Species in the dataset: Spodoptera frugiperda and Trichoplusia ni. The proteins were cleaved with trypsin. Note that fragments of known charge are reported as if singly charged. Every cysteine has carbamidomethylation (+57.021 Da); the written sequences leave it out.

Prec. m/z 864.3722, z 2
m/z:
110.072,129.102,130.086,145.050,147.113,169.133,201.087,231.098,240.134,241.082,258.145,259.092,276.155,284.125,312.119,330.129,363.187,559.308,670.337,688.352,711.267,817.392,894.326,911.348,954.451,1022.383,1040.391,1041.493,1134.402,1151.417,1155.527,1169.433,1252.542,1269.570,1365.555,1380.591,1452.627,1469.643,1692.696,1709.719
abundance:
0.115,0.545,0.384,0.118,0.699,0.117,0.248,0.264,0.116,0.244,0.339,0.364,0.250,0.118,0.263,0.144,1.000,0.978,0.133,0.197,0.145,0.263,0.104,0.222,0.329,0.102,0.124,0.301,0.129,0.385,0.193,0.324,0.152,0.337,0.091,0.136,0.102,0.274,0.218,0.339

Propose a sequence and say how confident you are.
EEAENNSHEEPVSEK, probability 99%

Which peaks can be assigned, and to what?
  110.072 immonium H
  129.102 y1-H2O
  130.086 y1-NH3
  147.113 y1
  201.087 internal EA
  231.098 a2
  241.082 b2-H2O
  258.145 y2-H2O
  259.092 b2
  276.155 y2
  312.119 b3-H2O
  330.129 b3
  363.187 y3
  559.308 y5
  670.337 y6-H2O
  688.352 y6
  817.392 y7
  894.326 b8-NH3
  911.348 b8
  954.451 y8
  1022.383 b9-H2O
  1040.391 b9
  1041.493 y9
  1151.417 b10-H2O
  1155.527 y10
  1169.433 b10
  1252.542 y11-NH3
  1269.570 y11
  1365.555 b12
  1380.591 y12-H2O
  1452.627 y13-NH3
  1469.643 y13

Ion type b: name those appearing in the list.
b2, b3, b8, b9, b10 and b12.

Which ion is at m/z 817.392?
m/z 817.392 is labelled y7, which refers to the last 7 residues (EEPVSEK), charge 1+.

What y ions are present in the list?
y1, y2, y3, y5, y6, y7, y8, y9, y10, y11 and y13.